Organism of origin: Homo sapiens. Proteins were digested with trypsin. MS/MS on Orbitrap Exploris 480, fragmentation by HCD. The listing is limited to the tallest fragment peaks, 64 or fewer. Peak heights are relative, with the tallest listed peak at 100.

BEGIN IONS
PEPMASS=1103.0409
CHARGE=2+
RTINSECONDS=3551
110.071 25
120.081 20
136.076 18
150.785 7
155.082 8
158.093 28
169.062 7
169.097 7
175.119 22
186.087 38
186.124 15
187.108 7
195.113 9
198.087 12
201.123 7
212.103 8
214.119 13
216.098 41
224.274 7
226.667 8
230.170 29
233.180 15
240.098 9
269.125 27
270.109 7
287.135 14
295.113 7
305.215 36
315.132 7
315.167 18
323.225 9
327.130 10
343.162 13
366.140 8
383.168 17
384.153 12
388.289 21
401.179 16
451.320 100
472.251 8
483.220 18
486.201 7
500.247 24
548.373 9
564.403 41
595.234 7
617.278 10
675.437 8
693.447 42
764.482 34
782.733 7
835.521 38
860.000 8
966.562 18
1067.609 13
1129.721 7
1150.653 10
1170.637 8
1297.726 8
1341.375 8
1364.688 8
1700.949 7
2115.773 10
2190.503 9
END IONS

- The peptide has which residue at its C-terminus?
  Residue: lysine (K).

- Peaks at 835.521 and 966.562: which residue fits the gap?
  The spacing comes out at 131.041. That corresponds to methionine (M), residue mass 131.040.

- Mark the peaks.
  - 451.32: y1+
- 693.45: y3+
- 564.40: y2+
- 216.10: int(TN)
- 186.09: b2+
- 835.52: y5+
- 305.22: cleaved tag
- 764.48: y4+
- 158.09: a2+
- 269.13: b3-H2O+
- 500.25: b5+
- 120.08: immonium F
- 315.17: int(TNV)
- 483.22: b5-NH3+
- 966.56: y6+
- 383.17: b4-H2O+
- 401.18: b4+
- 186.12: int(NV-CO)
- 287.14: b3+
- 1067.61: y7+
- 214.12: int(NV)
- 343.16: int(NVE)
- 384.15: b4-NH3+
- 198.09: int(TN-H2O)
- 1150.65: y8-CH4SO+
- 472.25: a5+
- 675.44: y3-H2O+
- 270.11: b3-NH3+
- 295.11: int(FM(ox))
- 169.06: b2-NH3+

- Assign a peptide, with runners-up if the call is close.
  NATNVEQSFM(ox)TMAAEIK(tmtpro) (prob. 99%)

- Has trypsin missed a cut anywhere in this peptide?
  It has none.

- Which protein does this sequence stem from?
  Ras-related protein Rab-1A (RAB1A, P62820), residues 157 to 173.

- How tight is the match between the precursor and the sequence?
  The calculated m/z comes out at 1103.0462, for an error of -4.8 ppm.